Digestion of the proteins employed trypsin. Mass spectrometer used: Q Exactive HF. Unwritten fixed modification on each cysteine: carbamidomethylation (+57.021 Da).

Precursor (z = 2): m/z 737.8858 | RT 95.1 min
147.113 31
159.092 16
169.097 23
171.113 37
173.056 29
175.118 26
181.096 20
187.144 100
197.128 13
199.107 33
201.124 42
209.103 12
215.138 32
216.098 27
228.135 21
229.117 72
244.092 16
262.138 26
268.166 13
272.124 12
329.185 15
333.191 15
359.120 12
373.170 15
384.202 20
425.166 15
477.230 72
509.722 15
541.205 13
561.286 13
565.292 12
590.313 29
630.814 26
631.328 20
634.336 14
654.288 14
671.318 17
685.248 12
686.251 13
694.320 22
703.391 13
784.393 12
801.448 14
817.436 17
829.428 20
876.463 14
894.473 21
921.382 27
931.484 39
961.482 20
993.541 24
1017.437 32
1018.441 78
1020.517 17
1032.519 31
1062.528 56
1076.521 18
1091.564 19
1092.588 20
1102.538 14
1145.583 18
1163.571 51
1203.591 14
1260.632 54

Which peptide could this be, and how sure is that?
{"TLPTMNNLISQDK": "high, 99%"}

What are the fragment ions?
187.144 is a2, 477.230 is y4, 1062.528 is y9, 1260.632 is y11, 1163.571 is y10, 931.484 is y8, 215.138 is b2, 147.113 is y1, 590.313 is y5, 262.138 is y2, 630.814 is y11++, 817.436 is y7, 671.318 is int(PTMNNL), 373.170 is y3-NH3, 703.391 is y6, 197.128 is b2-H2O

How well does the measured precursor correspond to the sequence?
By calculation the m/z is 737.8821, which means an error of +5.0 ppm.